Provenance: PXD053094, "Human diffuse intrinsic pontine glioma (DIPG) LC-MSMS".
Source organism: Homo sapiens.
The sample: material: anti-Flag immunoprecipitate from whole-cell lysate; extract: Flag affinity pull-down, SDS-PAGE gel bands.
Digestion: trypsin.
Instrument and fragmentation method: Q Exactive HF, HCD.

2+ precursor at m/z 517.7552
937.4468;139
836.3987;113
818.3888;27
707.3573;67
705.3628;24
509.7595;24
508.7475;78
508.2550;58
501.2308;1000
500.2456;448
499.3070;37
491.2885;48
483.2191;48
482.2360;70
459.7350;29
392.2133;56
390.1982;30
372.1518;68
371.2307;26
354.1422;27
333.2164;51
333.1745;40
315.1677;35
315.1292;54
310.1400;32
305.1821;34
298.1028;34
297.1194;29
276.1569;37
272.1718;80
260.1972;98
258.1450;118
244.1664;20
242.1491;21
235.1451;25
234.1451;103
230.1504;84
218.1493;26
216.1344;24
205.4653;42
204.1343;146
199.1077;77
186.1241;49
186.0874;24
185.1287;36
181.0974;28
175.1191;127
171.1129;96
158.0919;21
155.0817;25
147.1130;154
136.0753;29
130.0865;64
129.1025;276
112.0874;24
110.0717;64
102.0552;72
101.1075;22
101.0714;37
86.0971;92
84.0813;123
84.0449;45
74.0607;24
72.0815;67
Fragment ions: y1 (147.1130) | y2 (218.1493) | y3 (305.1821) | y4 (392.2133) | y7 (707.3573) | y8 (836.3987) | y9 (937.4468) | b2 (199.1077) | y1-H2O (129.1025) | y1-NH3 (130.0865) | y8-H2O (818.3888) | b2-H2O (181.0974) | b3-H2O (310.1400) | a2 (171.1129) | precursor-H2O++ (508.7475) | immonium V (72.0815) | immonium T (74.0607) | immonium E-H2O (84.0449) | immonium K-NH3 (84.0813) | immonium K (101.1075) | immonium E (102.0552)
Proposed sequence: PTETDVSSAK
Match confidence: 99%
Modifications: none; Chemical formula: C42H71N11O19; Measured neutral mass: 1033.496 Da; Stretches of unproven order: T4-V6